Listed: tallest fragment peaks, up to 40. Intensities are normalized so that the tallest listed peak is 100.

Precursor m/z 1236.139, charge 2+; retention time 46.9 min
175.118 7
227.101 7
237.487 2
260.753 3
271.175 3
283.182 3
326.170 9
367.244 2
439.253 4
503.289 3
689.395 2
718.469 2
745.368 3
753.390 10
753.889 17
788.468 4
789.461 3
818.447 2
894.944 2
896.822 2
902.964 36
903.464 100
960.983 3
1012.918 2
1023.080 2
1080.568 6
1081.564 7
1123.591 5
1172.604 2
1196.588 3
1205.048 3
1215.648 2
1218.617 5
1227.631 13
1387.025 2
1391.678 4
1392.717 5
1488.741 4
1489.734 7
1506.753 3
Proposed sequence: PEVLLDGLEPGRDYEVSVQSLR - very likely
Calculated mass: 2470.2704 Da
Intensity explained: 44%
Measured neutral mass: 2470.263 Da
Order taken from the database: P1-E2, L5-D6, G7-E9, P10-D13, Y14-E15, S17-V18, Q19-L21
Assigned peaks: {"y1": 175.118, "y4": 503.289, "y6": 689.395, "y7": 788.468, "y9": 1080.568, "y13++": 753.390, "y16++": 902.964, "b2": 227.101, "b3": 326.170, "b4": 439.253, "y2-NH3": 271.175, "y12-NH3": 1391.678, "y13-NH3": 1488.741, "precursor-NH3++": 1227.631, "y13++ isotope": 753.889, "y9 isotope": 1081.564}

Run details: Conditions of this sample: run type: standard. The spectra were recorded with HCD fragmentation. Origin: chemical peptide synthesis.